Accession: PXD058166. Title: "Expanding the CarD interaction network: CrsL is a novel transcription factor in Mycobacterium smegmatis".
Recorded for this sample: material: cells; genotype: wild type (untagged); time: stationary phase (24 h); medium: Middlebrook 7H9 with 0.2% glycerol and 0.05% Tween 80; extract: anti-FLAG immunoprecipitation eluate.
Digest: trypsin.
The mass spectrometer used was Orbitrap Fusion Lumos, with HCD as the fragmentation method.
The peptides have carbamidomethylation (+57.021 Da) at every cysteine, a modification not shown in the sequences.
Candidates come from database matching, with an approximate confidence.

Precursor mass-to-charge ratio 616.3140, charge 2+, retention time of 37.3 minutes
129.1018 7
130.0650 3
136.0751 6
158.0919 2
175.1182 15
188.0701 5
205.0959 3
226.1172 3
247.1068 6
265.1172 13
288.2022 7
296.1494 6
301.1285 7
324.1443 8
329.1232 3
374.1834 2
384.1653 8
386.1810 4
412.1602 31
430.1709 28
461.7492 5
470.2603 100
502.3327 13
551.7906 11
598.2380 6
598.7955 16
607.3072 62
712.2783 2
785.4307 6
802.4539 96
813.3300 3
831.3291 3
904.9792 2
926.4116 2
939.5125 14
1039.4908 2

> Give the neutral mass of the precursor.
Multiplying (m/z − 1.00728) by 2 gives a neutral mass of 1230.613 Da.

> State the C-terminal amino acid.
Residue: arginine (R).

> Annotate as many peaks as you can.
136.0751 [immonium Y], 158.0919 [y1-NH3], 175.1182 [y1], 265.1172 [a2], 288.2022 [y2], 296.1494 [internal HW-CO], 301.1285 [internal YH], 324.1443 [internal HW], 412.1602 [b3-H2O], 430.1709 [b3], 461.7492 [y7-NH3 2+], 470.2603 [y7 2+], 502.3327 [y4], 551.7906 [y8 2+], 598.2380 [b4-H2O], 607.3072 [precursor-H2O 2+], 712.2783 [b5-H2O], 785.4307 [y6-NH3], 802.4539 [y6], 813.3300 [b6-H2O], 926.4116 [b7-H2O], 939.5125 [y7], 1039.4908 [b8-H2O]

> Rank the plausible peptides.
- EYHWNTLLR, near certain

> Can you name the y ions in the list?
y1, y2, y4, y6, y7 and y8.

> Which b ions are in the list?
b3.